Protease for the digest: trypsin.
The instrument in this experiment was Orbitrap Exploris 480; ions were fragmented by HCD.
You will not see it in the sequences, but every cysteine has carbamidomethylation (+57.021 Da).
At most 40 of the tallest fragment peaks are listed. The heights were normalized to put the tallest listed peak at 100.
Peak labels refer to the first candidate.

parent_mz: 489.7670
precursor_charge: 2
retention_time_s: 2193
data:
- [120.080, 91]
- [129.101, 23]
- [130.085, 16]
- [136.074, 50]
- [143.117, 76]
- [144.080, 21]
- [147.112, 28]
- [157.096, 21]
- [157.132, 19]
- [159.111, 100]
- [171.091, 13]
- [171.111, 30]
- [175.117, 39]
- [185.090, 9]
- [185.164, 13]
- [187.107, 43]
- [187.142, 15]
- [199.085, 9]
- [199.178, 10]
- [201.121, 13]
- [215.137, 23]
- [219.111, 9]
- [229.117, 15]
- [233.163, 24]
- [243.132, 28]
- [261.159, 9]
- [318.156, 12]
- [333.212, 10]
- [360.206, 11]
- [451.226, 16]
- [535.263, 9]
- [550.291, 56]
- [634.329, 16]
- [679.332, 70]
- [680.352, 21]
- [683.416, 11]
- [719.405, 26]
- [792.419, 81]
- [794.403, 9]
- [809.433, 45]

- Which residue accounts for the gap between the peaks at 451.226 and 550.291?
  Spacing 99.065 -> valine (V), residue mass 99.068.

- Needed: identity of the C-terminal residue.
  The residue is arginine (R).

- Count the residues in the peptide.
  Length: 8 residues.

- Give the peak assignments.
  175.117 [y1 +R], 451.226 [y3 +FE], 550.291 [y4 +V], 679.332 [y5 +E], 792.419 [y6 +I], 187.107 [b2 +SV], 159.111 [a2], 201.121 [internal-EV-CO], 215.137 [internal-IE-CO], 229.117 [internal-EV], 243.132 [internal-IE], 120.080 [immonium F]

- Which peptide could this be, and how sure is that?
  SVIEVFER
Confidence: almost certain, 99%
Alternatives: n/a

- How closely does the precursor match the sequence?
  The m/z should be 489.7664 in theory, so the error is +1.3 ppm.